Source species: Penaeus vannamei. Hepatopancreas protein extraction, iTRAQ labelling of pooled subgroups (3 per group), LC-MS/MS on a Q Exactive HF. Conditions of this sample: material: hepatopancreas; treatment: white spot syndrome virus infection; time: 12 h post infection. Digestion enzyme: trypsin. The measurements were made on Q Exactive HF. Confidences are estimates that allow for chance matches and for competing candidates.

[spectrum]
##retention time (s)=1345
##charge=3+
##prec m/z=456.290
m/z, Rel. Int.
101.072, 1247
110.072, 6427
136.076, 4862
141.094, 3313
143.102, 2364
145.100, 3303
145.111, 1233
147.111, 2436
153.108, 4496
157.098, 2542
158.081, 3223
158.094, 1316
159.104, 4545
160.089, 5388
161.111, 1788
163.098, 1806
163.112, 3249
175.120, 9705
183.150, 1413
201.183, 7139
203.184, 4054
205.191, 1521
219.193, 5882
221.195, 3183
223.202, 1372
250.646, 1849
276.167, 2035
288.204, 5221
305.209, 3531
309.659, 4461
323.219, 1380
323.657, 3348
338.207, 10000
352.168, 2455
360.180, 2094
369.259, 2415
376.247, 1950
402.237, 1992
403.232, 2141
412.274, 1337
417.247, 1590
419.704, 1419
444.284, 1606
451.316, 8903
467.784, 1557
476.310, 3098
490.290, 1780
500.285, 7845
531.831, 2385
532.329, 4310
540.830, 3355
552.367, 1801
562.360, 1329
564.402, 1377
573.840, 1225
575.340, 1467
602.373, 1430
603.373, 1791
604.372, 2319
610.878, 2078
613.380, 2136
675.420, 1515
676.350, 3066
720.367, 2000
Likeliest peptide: no confident match
Precursor neutral mass: 1365.848 Da